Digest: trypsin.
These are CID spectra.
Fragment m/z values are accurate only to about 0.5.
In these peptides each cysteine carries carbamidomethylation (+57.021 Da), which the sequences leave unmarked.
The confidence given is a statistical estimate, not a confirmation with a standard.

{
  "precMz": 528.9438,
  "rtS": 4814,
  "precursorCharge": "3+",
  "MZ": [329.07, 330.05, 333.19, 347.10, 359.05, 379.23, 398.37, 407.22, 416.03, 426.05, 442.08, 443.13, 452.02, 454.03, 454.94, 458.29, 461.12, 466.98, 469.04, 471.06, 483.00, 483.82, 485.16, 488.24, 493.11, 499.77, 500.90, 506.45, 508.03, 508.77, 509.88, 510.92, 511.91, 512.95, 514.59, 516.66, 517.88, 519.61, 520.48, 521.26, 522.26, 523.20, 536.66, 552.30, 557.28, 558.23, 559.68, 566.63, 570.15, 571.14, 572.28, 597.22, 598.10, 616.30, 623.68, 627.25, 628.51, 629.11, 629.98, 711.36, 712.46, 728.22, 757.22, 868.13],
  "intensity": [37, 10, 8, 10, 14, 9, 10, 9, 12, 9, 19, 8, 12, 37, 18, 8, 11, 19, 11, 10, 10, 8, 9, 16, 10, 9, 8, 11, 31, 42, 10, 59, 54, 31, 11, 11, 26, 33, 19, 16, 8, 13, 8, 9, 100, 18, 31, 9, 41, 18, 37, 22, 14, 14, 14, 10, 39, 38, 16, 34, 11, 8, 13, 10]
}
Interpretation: EWGVPADLFGALPGR [99%]
Mods: none
Monoisotopic mass: 1583.8096 Da
Share of listed intensity explained: 36%
Backbone bonds with an ion: 8 of 14
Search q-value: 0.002
Precursor neutral mass: 1583.810 Da
Peak labels: 329.07 (y3+), 442.08 (y4+), 570.15 (y6+), 359.05 (y7++), 508.77 (y10++), 557.28 (y11++), 728.22 (y14++), 868.13 (b8+), 508.03 (b9++), 536.66 (b10++), 572.28 (b11++), 628.51 (b12++), 454.03 (b4-H2O+), 571.14 (y6+ 13C)